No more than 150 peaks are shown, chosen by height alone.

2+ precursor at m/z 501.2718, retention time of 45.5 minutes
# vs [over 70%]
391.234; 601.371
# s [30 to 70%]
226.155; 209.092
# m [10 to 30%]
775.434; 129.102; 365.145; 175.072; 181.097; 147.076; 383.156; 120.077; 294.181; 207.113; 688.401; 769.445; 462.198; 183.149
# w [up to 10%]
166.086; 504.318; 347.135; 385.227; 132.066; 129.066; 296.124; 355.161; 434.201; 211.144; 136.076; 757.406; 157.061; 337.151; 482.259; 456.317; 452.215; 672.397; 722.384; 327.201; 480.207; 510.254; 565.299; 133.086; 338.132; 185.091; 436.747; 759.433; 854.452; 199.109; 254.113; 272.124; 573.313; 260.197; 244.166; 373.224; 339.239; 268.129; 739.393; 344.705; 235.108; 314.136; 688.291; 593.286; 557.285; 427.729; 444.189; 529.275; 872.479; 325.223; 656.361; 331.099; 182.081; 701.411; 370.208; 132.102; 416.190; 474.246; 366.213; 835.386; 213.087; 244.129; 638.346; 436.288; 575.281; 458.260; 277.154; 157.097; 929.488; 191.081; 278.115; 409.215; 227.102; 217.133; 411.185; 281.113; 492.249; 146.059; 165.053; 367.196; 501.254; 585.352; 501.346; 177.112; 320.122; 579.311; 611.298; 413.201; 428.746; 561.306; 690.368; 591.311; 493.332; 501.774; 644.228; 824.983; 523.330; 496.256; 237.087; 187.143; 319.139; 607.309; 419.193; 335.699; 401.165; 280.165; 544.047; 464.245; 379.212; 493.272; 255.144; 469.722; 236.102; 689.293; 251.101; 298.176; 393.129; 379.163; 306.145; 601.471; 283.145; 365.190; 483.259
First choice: EPSSPLPKF
Probability correct: 99%
PTMs: none
Theoretical neutral mass: 1000.5229 Da
Error: +6.1 ppm
Bonds covered: 8 of 8
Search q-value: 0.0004
Source protein: Junctional sarcoplasmic reticulum protein 1 (JSRP1, Q96MG2)
Precursor neutral mass: 1000.529 Da
What each peak is: 391.234: y3; 601.371: y5; 226.155: internal PK; 209.092: b2-H2O; 775.434: y7; 175.072: internal SS; 147.076: internal SS-CO; 383.156: b4-H2O; 294.181: y2; 688.401: y6; 183.149: internal PL-CO; 166.086: y1; 504.318: y4; 296.124: b3-H2O; 211.144: internal PL; 157.061: internal SS-H2O; 482.259: internal PSSPL; 480.207: b5-H2O; 185.091: internal PS; 436.747: y8^2; 199.109: a2; 254.113: internal PSS-H2O; 272.124: internal PSS; 373.224: y3-H2O; 339.239: internal LPK; 344.705: y6^2; 314.136: b3; 593.286: b6-H2O; 872.479: y8; 436.288: internal PLPK; 277.154: y2-NH3; 157.097: internal PS-CO; 227.102: b2; 579.311: internal PSSPLP; 611.298: b6; 335.699: y6-H2O^2; 401.165: b4; 280.165: internal SPL-H2O; 379.212: y7-H2O^2; 298.176: internal SPL; 483.259: internal PSSPL isotope

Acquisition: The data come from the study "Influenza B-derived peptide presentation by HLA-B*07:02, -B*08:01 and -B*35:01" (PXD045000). The sample was obtained from Homo sapiens. Experimental condition: strain: C1R.B*35:01; material: B-lymphoblastoid cells; genotype: transfected with HLA-B*35:01; treatment: uninfected; extract: HLA class I peptides immunopurified with W6/32 antibody; fraction: pool 9. The spectra come from peptides that were not subjected to protease digestion. What were the spectra measured on? Q Exactive.